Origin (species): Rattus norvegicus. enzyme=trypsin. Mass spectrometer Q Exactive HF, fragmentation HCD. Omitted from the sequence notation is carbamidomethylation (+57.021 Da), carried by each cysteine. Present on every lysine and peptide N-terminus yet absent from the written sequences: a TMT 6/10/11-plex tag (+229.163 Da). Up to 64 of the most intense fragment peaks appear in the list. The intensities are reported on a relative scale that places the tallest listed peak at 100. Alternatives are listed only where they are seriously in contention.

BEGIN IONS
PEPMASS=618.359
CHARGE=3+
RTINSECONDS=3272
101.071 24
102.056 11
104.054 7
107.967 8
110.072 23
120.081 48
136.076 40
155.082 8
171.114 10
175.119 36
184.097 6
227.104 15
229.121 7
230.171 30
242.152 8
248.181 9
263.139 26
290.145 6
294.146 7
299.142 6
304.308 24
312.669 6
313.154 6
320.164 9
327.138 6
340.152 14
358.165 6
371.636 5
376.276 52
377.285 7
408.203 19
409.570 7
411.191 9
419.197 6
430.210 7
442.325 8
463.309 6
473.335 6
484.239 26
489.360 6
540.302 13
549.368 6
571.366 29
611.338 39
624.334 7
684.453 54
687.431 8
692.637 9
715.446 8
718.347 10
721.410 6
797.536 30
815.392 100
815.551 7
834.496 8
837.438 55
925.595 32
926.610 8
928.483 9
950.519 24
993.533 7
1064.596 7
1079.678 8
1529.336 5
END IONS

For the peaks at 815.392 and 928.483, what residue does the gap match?
A difference of 113.091 is observed; it matches leucine or isoleucine (L/I), residue mass 113.084.

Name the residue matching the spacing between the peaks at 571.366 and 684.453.
A residue mass of 113.084, that of leucine or isoleucine (L/I), matches the observed gap of 113.087.

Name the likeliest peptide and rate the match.
LVELLQLPGLEEDR
Match confidence: 99%

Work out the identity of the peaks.
101.071 -> imm(Q) | 102.056 -> imm(E) | 175.119 -> y1 | 230.171 -> tag ion | 290.145 -> y2 | 408.203 -> y7^2 | 419.197 -> y3 | 442.325 -> b2 | 571.366 -> b3 | 684.453 -> b4 | 718.347 -> y6 | 797.536 -> b5 | 815.392 -> y7 | 925.595 -> b6 | 928.483 -> y8

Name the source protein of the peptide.
Signal recognition particle subunit SRP68 (Srp68, A0A8I6G2B2), residues 502 to 515.

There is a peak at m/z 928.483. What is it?
Peak m/z 928.483 -> y8: the last 8 residues (LPGLEEDR), charge 1+.